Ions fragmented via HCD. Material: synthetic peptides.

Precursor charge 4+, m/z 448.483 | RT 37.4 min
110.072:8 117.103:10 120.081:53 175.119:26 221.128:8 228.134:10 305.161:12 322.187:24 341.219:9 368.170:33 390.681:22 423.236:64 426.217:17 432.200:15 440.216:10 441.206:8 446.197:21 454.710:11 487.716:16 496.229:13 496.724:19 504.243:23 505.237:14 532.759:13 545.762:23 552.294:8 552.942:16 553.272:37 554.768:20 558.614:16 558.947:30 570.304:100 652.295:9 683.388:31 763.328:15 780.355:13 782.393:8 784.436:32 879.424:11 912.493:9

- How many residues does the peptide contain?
  A total of 14 residues.

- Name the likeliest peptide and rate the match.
  VQDGRWHQTLFTFR 99%

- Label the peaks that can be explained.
    110.07 H immonium
  120.08 F immonium
  175.12 y1
  228.13 b2
  305.16 y2-NH3
  322.19 y2
  423.24 y3
  440.22 b7 2+
  504.24 b8 2+
  545.76 b9-H2O 2+
  552.29 y4-H2O
  553.27 y4-NH3
  554.77 b9 2+
  570.30 y4
  683.39 y5
  782.39 y12 2+
  784.44 y6
  879.42 b7
  912.49 y7

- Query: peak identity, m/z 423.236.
  Ion y3 is the peak at m/z 423.236: the last 3 residues (TFR), charge 1+.

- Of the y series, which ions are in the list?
  y1, y2, y3, y4, y5, y6, y7 and y12.

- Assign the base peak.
  You are looking at y4 at m/z 570.304, which corresponds to the last 4 residues (FTFR), charge 1+.

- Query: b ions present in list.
  b2, b7, b8 and b9.